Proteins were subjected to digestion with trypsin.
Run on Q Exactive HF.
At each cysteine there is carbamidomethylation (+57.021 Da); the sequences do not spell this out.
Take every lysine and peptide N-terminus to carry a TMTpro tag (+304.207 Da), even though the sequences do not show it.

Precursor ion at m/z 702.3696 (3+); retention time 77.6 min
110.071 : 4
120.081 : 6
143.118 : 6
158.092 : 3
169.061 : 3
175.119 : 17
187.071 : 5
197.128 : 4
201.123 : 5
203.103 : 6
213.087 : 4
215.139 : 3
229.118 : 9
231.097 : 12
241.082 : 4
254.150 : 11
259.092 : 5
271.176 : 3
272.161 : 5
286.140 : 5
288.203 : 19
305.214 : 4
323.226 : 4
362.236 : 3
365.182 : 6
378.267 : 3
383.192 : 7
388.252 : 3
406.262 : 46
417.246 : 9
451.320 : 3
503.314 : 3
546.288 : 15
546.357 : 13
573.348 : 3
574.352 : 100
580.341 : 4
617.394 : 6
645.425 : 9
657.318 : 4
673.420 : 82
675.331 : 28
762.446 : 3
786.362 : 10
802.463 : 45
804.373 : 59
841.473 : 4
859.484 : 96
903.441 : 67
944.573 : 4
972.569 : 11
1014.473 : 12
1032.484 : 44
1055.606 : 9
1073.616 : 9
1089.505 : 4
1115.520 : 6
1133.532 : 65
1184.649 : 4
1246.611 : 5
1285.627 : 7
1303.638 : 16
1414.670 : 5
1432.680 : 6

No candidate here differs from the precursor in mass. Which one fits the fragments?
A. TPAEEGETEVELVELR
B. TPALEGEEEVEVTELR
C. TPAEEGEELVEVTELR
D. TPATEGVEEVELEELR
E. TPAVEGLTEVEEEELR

Best fit: E

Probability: 0.99
Annotated peaks: 158.092 (y1-NH3) | 169.061 (internal EG-H2O) | 175.119 (y1) | 187.071 (internal EG) | 197.128 (internal LT-H2O) | 201.123 (internal VE-CO) | 203.103 (internal TE-CO) | 213.087 (internal TE-H2O) | 215.139 (internal LT) | 229.118 (internal VE) | 231.097 (internal TE) | 241.082 (internal EE-H2O) | 254.150 (internal GLT-H2O) | 259.092 (internal EE) | 271.176 (y2-NH3) | 272.161 (internal GLT) | 286.140 (internal VEG) | 288.203 (y2) | 305.214 (tag ion) | 378.267 (a1) | 406.262 (b1) | 417.246 (y3) | 503.314 (b2) | 546.288 (y4) | 546.357 (a3) | 574.352 (b3) | 645.425 (a4) | 657.318 (y5-H2O) | 673.420 (b4) | 675.331 (y5) | 786.362 (y6-H2O) | 802.463 (b5) | 804.373 (y6) | 841.473 (b6-H2O) | 859.484 (b6) | 903.441 (y7) | 944.573 (a7) | 972.569 (b7) | 1014.473 (y8-H2O) | 1032.484 (y8) | 1055.606 (b8-H2O) | 1073.616 (b8) | 1115.520 (y9-H2O) | 1133.532 (y9) | 1184.649 (b9-H2O) | 1246.611 (y10) | 1285.627 (y11-H2O) | 1303.638 (y11) | 1414.670 (y12-H2O) | 1432.680 (y12)